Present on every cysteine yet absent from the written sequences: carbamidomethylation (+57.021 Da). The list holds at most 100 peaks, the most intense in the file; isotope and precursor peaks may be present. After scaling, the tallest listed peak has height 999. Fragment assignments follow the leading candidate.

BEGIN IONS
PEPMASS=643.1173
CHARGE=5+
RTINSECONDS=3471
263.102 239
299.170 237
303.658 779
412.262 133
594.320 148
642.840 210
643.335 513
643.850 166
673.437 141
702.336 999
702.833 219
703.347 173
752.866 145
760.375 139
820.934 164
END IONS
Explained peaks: internal FD (263.102); b3+ (299.170); b4+ (412.262); b6-H2O+ (594.320); y13++ (702.336); y13++ M+1 (702.833); y14++ (752.866)
Top candidate: QGILAESDKQYVIFDTPGSNSSSNKNHFK
Posterior probability: 60%
Also possible: another sequence or form (confidence 40%)

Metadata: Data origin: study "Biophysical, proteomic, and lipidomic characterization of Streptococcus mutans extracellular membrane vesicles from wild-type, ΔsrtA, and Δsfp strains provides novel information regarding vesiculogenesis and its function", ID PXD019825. This one is from Streptococcus mutans serotype C. Streptococcus mutans wild type and deletion mutants of sortase A and the 4'-phosphopantetheinyl transferase Sfp were compared. These runs are the proteomes of cytoplasmic membrane preparations from each strain. The design tests how the gene deletions change the membrane proteome. The sample: material: cytoplasmic membrane; medium: Terleckyj defined medium; genotype: wild type. enzyme=trypsin. MS used: Q Exactive HF.